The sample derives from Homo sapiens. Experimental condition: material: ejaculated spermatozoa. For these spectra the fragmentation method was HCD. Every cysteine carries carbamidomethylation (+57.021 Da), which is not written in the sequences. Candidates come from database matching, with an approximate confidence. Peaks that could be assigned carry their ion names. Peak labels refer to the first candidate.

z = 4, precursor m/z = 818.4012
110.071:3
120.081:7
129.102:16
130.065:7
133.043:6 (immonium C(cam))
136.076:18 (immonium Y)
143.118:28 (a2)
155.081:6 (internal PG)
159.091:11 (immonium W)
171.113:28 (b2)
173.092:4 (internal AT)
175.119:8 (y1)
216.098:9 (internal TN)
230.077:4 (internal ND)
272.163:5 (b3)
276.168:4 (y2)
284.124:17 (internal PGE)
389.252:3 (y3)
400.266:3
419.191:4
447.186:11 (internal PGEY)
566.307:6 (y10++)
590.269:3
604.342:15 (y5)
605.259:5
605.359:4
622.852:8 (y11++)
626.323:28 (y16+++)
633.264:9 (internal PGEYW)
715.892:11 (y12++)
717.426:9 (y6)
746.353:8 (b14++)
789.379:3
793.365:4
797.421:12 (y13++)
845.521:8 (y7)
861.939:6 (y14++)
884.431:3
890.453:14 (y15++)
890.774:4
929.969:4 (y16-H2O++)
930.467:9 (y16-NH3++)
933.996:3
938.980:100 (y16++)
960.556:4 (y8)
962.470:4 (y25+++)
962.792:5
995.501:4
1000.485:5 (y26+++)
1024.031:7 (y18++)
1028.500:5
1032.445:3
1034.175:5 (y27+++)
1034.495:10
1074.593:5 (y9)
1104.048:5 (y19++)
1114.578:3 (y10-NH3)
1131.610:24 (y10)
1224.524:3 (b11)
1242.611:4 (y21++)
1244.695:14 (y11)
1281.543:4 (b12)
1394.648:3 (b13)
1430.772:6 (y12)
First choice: VATNTDGKNYCGLPGEYWLGNDKISQLTR (near certain)
PTMs: only the fixed ones | Theoretical neutral mass: 3269.5775 Da | Precursor mass error: -0.6 ppm | Explained intensity: 84% | Cleavages seen: 22 of 28 | Species: Homo sapiens | Observed mass: 3269.576 Da | Order not fixed by the main ion series: V1-A2, T5-K8, N9-Y10, S25-Q26